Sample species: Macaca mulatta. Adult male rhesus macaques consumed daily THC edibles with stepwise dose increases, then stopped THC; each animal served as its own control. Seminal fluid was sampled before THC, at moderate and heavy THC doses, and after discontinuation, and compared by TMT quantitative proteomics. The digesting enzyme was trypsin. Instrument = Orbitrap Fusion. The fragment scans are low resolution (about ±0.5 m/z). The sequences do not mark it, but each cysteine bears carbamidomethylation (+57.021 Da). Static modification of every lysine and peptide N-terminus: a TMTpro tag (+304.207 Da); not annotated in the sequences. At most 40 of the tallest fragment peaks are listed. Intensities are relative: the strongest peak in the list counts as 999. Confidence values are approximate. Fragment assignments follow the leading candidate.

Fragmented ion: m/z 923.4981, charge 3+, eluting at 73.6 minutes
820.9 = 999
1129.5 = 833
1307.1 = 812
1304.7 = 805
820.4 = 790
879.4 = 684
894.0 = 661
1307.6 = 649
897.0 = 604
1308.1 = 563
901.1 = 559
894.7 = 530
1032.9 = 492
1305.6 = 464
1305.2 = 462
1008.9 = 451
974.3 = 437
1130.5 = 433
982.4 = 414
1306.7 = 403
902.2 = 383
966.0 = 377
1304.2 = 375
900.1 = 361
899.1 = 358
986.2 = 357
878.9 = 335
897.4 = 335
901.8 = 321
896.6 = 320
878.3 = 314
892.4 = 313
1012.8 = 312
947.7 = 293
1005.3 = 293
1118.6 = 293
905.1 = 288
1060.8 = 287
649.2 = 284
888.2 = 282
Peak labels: 1118.6 y7+; 820.9 y12++; 878.3 y13++; 1008.9 y15++; 1129.5 b6+; 982.4 b14++; 1032.9 b15++; 1130.5 b6+ isotope
Candidate: FNWYVDGVEVHNAQTKPR (confidence 0.90)
Modifications: only the fixed ones | Precursor error: +1.2 ppm | Matched intensity: 23% | Neutral mass: 2767.472 Da | Order taken from the database: F1-W3, Y4-V5, G7-H11, N12-Q14, K16-R18